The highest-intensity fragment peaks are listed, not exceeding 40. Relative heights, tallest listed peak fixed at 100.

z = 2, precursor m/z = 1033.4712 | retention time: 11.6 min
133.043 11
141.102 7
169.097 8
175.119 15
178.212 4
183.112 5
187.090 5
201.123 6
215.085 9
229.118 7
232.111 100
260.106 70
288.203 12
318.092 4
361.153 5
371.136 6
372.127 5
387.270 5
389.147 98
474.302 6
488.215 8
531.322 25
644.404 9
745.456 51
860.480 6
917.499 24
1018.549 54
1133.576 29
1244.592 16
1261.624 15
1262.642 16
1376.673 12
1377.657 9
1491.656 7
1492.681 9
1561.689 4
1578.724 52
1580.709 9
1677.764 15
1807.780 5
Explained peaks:
232.11	a2
389.15	b3
260.11	b2
1018.55	y10
1578.72	y15
745.46	y7
1133.58	y11
531.32	y5
917.50	y9
1261.62	y12
175.12	y1
288.20	y2
1376.67	y13
133.04	a1
644.40	y6
488.22	b4
229.12	internal-VE
201.12	internal-VE-CO
474.30	y4
860.48	y8
371.14	b3-H2O
361.15	a3
387.27	y3
1561.69	y15-NH3
318.09	internal-SDD
Best candidate: C[+57.0215]VEVSDDQDTGDTLGSVLR
Estimated confidence: secure, 99%
Modified residues: carbamidomethylation on C1
Calculated mass: 2064.9270 Da
Precursor mass error: +0.4 ppm
Matched intensity: 83%
Bonds covered: 16 of 18
Neutral mass: 2064.928 Da
Order not fixed by the main ion series: C1-V2, S5-D6

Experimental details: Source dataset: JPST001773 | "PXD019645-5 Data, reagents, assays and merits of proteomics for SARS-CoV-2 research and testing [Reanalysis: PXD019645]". The digestion used trypsin. Instrument: Orbitrap Fusion Lumos.